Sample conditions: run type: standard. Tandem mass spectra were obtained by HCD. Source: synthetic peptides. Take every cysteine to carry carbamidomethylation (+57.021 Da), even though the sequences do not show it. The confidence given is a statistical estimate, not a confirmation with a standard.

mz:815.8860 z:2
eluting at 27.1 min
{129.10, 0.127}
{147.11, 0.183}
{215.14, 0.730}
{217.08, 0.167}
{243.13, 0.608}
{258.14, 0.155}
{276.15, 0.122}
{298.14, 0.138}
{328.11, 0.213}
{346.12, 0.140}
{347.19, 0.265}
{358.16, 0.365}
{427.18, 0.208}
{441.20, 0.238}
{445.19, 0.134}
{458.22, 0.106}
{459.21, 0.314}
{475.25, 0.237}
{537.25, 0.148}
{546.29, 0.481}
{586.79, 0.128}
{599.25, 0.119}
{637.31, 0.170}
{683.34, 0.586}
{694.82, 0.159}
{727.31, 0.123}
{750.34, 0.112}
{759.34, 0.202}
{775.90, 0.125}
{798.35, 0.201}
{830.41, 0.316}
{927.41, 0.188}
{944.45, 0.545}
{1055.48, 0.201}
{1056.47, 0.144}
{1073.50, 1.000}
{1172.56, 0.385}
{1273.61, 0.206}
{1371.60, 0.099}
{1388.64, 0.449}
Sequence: IEDTVENFHAQAEK (99%)
Elemental formula: C70H107N19O26
Monoisotopic mass: 1629.7635 Da
Mass error: -3.7 ppm
Explained intensity: 90%
Bond coverage: 13 of 13
Order not fixed by the main ion series: none
Labelled peaks:
| m/z | ion |
|---|---|
| 129.10 | y1-H2O |
| 147.11 | y1 |
| 215.14 | a2 |
| 217.08 | DT internal |
| 243.13 | b2 |
| 258.14 | y2-H2O |
| 276.15 | y2 |
| 328.11 | EDT-H2O internal |
| 346.12 | EDT internal |
| 347.19 | y3 |
| 358.16 | b3 |
| 441.20 | b4-H2O |
| 445.19 | EDTV internal |
| 458.22 | y4-NH3 |
| 459.21 | b4 |
| 475.25 | y4 |
| 537.25 | y9++ |
| 546.29 | y5 |
| 586.79 | y10++ |
| 637.31 | y11++ |
| 683.34 | y6 |
| 694.82 | y12++ |
| 750.34 | y13-H2O++ |
| 759.34 | y13++ |
| 830.41 | y7 |
| 944.45 | y8 |
| 1055.48 | y9-H2O |
| 1056.47 | y9-NH3 |
| 1073.50 | y9 |
| 1172.56 | y10 |
| 1273.61 | y11 |
| 1371.60 | y12-NH3 |
| 1388.64 | y12 |